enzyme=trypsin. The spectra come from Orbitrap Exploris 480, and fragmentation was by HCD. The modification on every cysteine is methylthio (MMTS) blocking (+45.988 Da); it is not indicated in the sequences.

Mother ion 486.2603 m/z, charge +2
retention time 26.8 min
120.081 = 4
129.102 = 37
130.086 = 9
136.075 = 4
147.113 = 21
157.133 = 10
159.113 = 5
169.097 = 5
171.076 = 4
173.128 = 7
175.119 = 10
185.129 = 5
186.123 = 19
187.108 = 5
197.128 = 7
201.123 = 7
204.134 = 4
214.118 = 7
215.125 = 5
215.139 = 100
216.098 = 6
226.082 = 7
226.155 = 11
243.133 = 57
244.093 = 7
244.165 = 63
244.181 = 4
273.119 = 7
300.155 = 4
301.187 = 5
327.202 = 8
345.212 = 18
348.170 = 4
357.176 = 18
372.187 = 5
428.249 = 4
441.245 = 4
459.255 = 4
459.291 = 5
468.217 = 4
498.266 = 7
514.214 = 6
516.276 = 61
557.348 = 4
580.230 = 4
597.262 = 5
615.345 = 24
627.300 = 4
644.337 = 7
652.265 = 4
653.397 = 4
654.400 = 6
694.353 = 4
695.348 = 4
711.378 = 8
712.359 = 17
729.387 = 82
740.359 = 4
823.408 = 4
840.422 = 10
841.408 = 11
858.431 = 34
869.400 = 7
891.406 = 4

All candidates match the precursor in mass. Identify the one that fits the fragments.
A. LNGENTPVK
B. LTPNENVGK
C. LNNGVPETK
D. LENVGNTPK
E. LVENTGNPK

D
Matched b and y ions stand at 2 for A, 4 for B, 3 for C, 10 for D and 4 for E.

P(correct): 99%
Annotated peaks: 147.113 -> y1+; 244.165 -> y2+; 345.212 -> y3+; 459.255 -> y4+; 516.276 -> y5+; 615.345 -> y6+; 729.387 -> y7+; 858.431 -> y8+; 243.133 -> b2+; 357.176 -> b3+; 129.102 -> y1-H2O+; 130.086 -> y1-NH3+; 226.155 -> y2-H2O+; 327.202 -> y3-H2O+; 441.245 -> y4-H2O+; 498.266 -> y5-H2O+; 711.378 -> y7-H2O+; 712.359 -> y7-NH3+; 840.422 -> y8-H2O+; 841.408 -> y8-NH3+; 215.139 -> a2+; 186.123 -> internal NV-CO; 214.118 -> internal NV; 216.098 -> internal NT; 226.082 -> internal EN-H2O; 244.093 -> internal EN; 273.119 -> internal GNT; 372.187 -> internal VGNT